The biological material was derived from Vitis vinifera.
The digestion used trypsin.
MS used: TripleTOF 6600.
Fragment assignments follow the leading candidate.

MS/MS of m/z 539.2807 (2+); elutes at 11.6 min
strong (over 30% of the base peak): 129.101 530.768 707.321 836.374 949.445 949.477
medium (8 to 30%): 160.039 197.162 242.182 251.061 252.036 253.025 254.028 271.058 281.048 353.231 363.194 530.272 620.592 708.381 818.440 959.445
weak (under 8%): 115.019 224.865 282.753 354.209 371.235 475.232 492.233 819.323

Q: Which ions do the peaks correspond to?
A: 363.194: y3 +TSR | 492.233: y4 +E | 707.321: y6 +SQ | 836.374: y7 +E | 949.445: y8 +L | 475.232: y8^2 | 242.182: b2 +KL | 819.323: y7-NH3 | 530.272: p-H2O^2 | 530.768: p-NH3^2

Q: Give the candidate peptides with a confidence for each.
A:
#1 KLESQETSR 99%

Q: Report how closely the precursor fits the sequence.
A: Calculation gives m/z 539.2804, hence an error of +0.6 ppm.

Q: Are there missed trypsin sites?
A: Yes, 1: after K1.